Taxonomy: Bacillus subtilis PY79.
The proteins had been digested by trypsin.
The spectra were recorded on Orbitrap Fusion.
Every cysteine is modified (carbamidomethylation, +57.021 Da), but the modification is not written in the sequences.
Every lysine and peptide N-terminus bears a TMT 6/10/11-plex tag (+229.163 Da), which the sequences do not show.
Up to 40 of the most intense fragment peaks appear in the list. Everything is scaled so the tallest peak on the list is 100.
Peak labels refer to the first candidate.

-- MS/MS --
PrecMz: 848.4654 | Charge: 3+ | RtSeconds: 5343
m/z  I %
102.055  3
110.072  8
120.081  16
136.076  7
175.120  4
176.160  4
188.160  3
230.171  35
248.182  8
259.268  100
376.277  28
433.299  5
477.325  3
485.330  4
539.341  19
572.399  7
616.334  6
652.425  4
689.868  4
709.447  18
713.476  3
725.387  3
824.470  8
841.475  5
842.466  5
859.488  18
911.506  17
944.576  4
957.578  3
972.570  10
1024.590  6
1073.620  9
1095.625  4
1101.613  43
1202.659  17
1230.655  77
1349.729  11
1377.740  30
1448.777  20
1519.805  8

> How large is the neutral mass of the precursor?
2542.374 Da, the result of (m/z minus 1.00728) times 3.

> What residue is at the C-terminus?
It is lysine (K).

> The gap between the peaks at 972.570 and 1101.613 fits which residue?
The gap is 129.043, which matches glutamate (E), residue mass 129.043.

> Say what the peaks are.
376.277  y1 +K
539.341  y2 +Y
652.425  y3 +L
709.447  y4 +G
824.470  y5 +N[Deamidated]
911.506  y6 +S
1024.590  y7 +L
1095.625  y8 +A
859.488  b6
972.570  b7 +I
1101.613  b8 +E
1230.655  b9 +E
1519.805  b12 +FAA
841.475  b6-H2O
944.576  a7
1073.620  a8
1202.659  a9
842.466  precursor-H2O 3+
102.055  imm(E)
120.081  imm(F)
136.076  imm(Y)
230.171  tag ion

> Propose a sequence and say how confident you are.
RGESLSIEEFAALSN[Deamidated]GLYK
Estimated confidence: very strong
Other candidates: none

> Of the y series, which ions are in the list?
y1, y2, y3, y4, y5, y6, y7 and y8.

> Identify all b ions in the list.
b6, b7, b8, b9 and b12.

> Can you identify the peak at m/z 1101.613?
m/z 1101.613, ion b8, the first 8 residues (RGESLSIE), charge 1+.

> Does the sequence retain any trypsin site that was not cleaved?
The sequence shows 1: after R1.